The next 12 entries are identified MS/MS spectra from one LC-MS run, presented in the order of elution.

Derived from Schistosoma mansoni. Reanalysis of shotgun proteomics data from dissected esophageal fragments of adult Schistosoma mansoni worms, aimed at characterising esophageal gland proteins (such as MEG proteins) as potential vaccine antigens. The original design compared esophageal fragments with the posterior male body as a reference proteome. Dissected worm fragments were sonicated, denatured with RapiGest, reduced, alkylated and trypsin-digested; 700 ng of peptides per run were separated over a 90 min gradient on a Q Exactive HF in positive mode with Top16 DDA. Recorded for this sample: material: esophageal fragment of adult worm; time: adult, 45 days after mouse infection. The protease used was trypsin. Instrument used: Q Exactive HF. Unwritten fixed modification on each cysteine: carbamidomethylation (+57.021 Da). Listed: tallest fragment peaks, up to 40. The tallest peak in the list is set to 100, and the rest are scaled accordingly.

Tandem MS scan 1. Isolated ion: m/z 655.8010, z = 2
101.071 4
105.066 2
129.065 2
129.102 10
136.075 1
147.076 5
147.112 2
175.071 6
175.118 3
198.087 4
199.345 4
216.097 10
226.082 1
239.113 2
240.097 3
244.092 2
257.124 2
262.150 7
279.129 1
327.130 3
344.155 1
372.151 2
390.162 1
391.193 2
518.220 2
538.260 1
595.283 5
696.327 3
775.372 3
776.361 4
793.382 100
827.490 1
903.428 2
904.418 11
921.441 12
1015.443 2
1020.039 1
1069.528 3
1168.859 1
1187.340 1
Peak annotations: 101.07 Q immonium; 147.08 a2; 175.07 b2; 175.12 y1; 198.09 internal SQ-H2O; 216.10 internal SQ; 244.09 b3-H2O; 257.12 internal QQ; 262.15 y2; 344.16 internal SQQ; 372.15 b4-H2O; 390.16 b4; 391.19 y3; 518.22 b5; 538.26 y4; 595.28 y5; 696.33 y6; 775.37 y7-H2O; 776.36 y7-NH3; 793.38 y7; 903.43 y8-H2O; 904.42 y8-NH3; 921.44 y8
Interpretation: SSSQQPTGFESR
Match probability: 99%
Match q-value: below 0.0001

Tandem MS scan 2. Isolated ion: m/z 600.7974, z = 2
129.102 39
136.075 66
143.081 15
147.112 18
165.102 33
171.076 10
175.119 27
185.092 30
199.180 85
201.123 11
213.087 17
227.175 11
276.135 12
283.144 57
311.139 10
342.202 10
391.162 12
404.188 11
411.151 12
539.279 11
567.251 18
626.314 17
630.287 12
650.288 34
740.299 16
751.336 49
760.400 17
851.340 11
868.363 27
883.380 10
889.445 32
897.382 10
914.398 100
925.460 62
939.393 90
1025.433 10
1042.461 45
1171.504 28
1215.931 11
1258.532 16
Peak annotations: 129.10 y1-H2O; 136.08 Y immonium; 147.11 y1; 276.14 b2; 391.16 b3; 539.28 y4; 626.31 y5; 925.46 y8
Interpretation: FQDAISTYQK
Match probability: 99%
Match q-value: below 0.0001
Protein: Putative DNAj (Hsp40) homolog, subfamily C, member (G4V985)

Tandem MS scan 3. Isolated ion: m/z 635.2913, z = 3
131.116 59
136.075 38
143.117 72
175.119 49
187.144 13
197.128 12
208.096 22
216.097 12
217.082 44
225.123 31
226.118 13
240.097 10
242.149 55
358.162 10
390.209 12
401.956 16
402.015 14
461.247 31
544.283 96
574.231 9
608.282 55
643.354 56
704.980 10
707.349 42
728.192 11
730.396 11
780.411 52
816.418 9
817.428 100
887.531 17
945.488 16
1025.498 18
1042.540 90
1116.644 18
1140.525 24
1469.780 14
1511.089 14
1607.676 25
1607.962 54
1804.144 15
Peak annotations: 175.12 y1; 225.12 b2-NH3; 242.15 b2; 358.16 internal LED; 390.21 y3; 461.25 y4; 544.28 y5-CH4SO; 608.28 y5; 643.35 y6-CH4SO; 707.35 y6; 780.41 y7-CH4SO; 1025.50 y9-CH4SO; 1140.53 y10-CH4SO
Interpretation: LQSELEDMNHVM(+15.99)ASQR
Match probability: 90%
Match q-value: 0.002
Further peaks fit a co-eluting peptide: LNPQSSLFHAR/2 at m/z 635.34, with 730.40 y6; 817.43 y7; 945.49 y8; 1042.54 y9

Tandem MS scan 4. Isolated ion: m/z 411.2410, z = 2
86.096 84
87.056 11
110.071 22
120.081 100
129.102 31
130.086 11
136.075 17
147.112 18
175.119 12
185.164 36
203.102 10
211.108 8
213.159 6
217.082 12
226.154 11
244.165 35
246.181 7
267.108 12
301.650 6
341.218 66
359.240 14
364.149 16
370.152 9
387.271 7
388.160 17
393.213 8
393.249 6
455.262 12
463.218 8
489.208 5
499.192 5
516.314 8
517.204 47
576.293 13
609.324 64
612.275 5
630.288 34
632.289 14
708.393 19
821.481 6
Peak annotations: 86.10 L/I immonium; 120.08 F immonium; 129.10 y1-H2O; 130.09 y1-NH3; 147.11 y1; 185.16 a2; 213.16 b2; 217.08 internal SE; 246.18 y2; 364.15 internal SEF; 393.25 y3; 463.22 internal VSEF; 609.32 y5; 708.39 y6
Interpretation: LVSEFVK
Match probability: 99%
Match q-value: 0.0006
Protein: carbonyl reductase (NADPH) (G4VQT7)
Further peaks fit a co-eluting peptide: SYHELFNPPK/3 at m/z 411.21, with 244.17 y2; 341.22 y3; 388.16 b3; 455.26 y4; 517.20 b4; 630.29 b5

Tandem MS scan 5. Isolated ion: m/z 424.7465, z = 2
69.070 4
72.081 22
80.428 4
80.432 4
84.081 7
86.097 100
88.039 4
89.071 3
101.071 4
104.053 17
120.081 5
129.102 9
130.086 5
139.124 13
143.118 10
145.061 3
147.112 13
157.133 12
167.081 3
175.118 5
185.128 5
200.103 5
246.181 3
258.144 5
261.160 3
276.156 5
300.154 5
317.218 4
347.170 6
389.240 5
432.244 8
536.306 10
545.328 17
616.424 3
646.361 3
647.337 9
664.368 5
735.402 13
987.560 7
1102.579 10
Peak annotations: 84.08 K-NH3 immonium; 86.10 L/I immonium; 101.07 Q immonium; 120.08 F immonium; 129.10 y1-H2O; 130.09 y1-NH3; 147.11 y1; 157.13 a2; 185.13 b2; 200.10 internal AQ; 258.14 y2-H2O; 261.16 internal FL; 276.16 y2; 347.17 internal AQF; 389.24 y3; 536.31 y4; 646.36 y5-H2O; 647.34 y5-NH3; 664.37 y5; 735.40 y6
Interpretation: IAQFLEK
Match probability: 99%
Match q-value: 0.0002
Protein: Beta'-coat protein (A0A3Q0KCM5)

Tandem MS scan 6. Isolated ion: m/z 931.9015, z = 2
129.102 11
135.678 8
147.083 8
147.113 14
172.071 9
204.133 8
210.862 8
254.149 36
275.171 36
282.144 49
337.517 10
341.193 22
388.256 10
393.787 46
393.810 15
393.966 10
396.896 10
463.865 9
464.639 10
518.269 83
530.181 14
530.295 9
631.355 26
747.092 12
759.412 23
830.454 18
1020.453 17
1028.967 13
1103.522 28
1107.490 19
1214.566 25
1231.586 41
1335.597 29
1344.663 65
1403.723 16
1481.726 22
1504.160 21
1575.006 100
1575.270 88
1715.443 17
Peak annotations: 129.10 y1-H2O; 147.11 y1; 204.13 y2; 341.19 y3; 1020.45 y9; 1107.49 y10; 1335.60 y12
Interpretation: (+42.01)-AGNQDDLSGCSFEVHGK
Match probability: 90%
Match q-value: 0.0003
Protein: acylphosphatase (A0A5K4F8I2)

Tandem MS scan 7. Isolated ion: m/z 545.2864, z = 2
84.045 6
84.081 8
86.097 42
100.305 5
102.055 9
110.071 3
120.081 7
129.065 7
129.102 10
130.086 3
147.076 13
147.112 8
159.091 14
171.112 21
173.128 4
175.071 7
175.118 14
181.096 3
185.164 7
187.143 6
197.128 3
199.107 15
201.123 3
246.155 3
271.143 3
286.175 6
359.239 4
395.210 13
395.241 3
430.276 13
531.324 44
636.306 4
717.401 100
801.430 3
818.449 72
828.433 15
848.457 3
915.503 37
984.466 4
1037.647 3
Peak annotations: 86.10 L/I immonium; 147.08 a2; 159.09 W immonium; 171.11 internal PT-CO; 175.07 b2; 175.12 y1; 181.10 internal PT-H2O; 199.11 internal PT; 246.16 y2; 286.18 internal TAL; 359.24 y3; 430.28 y4; 531.32 y5; 717.40 y6; 801.43 y7-NH3; 818.45 y7; 915.50 y8
Interpretation: SSPTWTALAR
Match probability: 99%
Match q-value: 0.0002
Protein: Sodium/potassium-transporting ATPase subunit alpha (G4VGA5)

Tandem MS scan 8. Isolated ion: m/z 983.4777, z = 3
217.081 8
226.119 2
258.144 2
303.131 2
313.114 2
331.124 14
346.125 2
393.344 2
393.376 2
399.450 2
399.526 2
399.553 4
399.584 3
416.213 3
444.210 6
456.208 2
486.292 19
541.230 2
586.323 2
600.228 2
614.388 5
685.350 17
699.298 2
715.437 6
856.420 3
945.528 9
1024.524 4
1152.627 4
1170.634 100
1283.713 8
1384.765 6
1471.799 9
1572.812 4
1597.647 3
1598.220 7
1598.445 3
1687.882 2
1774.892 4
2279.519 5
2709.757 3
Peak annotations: 217.08 b2; 226.12 internal PQ; 258.14 y2-H2O; 303.13 a3; 313.11 b3-H2O; 331.12 b3; 346.13 internal SEE; 416.21 a4; 444.21 b4; 456.21 internal PQTE; 486.29 y4; 541.23 b5-NH3; 614.39 y5; 685.35 internal PQTETK; 699.30 b7-NH3; 715.44 y6; 945.53 y8; 1152.63 y10-H2O; 1170.63 y10; 1283.71 y11; 1384.77 y12; 1471.80 y13; 1687.88 y15; 1774.89 y16
Interpretation: TDNLNGTSEELSDTSTLPQTETKPLEK
Match probability: 99%
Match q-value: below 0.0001
Protein: Nuclear migration protein nudC (G4LYV3)

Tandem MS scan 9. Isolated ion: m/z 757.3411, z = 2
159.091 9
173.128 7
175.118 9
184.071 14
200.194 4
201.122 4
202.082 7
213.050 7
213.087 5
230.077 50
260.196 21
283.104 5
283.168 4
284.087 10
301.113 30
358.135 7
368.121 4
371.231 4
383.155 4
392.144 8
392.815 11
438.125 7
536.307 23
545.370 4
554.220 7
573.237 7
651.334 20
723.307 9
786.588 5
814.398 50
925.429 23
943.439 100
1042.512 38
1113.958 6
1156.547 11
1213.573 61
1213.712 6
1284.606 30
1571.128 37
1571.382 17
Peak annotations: 202.08 a2; 213.05 b2-NH3; 230.08 b2; 260.20 y2; 283.10 b3-H2O; 284.09 b3-NH3; 301.11 b3; 358.14 b4; 371.23 y3-H2O; 392.14 internal DFE; 536.31 y4; 554.22 b6-NH3; 651.33 y5; 814.40 y6; 925.43 y7-H2O; 943.44 y7; 1042.51 y8; 1156.55 y9; 1213.57 y10; 1284.61 y11
Interpretation: NDAGNVEYDFELK
Match probability: 99%
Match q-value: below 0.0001
Protein: Hemicentin-1 (A0A5K4FDL1)

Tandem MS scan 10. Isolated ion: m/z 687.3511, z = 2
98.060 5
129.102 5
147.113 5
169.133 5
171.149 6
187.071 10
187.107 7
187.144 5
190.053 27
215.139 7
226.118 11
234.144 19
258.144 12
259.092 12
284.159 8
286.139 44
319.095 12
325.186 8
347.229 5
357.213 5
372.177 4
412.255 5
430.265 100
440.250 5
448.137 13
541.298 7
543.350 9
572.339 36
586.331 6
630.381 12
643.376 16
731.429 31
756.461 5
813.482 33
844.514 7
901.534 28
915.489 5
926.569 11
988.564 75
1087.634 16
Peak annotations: 129.10 y1-H2O; 147.11 y1; 190.05 b1; 319.10 b2; 325.19 internal PQV; 347.23 y3; 372.18 internal EEI; 448.14 b3; 572.34 y5; 643.38 y6; 756.46 y7; 813.48 y8; 926.57 y9
Interpretation: (+42.01)-M(+15.99)EEIGLAPQVTK
Match probability: 99%
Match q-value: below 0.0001
Protein: 26S proteasome regulatory subunit 6B (G4V9B5)
Further peaks fit a co-eluting peptide: ADVVSGLTSLPVSK/2 at m/z 686.89, with 187.07 b2; 234.14 y2; 286.14 b3; 430.27 y4; 543.35 y5; 630.38 y6; 731.43 y7; 844.51 y8; 901.53 y9; 988.56 y10; 1087.63 y11

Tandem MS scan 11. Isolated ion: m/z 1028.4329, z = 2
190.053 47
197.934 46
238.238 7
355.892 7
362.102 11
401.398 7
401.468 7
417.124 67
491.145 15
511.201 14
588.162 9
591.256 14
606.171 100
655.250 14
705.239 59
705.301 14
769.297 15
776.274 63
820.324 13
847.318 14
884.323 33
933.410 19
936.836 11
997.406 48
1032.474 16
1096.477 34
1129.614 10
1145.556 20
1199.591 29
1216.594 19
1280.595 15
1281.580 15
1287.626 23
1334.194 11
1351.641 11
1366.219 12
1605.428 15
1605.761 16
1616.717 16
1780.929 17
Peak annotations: 190.05 b1; 362.10 b3; 417.12 internal GDED; 491.15 b4; 511.20 y4; 588.16 b5-H2O; 591.26 y6-CH4SO; 606.17 b5; 655.25 y6; 705.24 b6; 705.30 y7-CH4SO; 769.30 y7; 776.27 b7; 820.32 y8-CH4SO; 847.32 b8; 884.32 y8; 933.41 y9-CH4SO; 997.41 y9; 1032.47 y10-CH4SO; 1096.48 y10; 1145.56 y11-CH4SO; 1216.59 y12-CH4SO; 1280.60 y12; 1351.64 y13
Interpretation: (+42.01)-M(+15.99)GDEDVAALVIDNGSGM(+15.99)CK
Match probability: 99%
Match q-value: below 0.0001
Protein: Putative actin (G4VLW1)

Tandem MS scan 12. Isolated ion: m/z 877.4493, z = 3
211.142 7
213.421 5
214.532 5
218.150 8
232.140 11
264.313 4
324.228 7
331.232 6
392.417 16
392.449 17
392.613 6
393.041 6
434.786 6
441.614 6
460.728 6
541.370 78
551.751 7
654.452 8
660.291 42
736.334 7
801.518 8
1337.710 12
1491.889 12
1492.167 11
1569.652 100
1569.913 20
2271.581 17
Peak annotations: 218.15 y2; 324.23 internal IPL; 331.23 y3; 541.37 y5; 654.45 y6; 801.52 y7; 1337.71 y11
Interpretation: VTVNTNFTSTIDFMEEFIPLLAK
Match probability: 90%
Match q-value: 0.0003
Protein: carbonyl reductase (NADPH) (G4VQT7)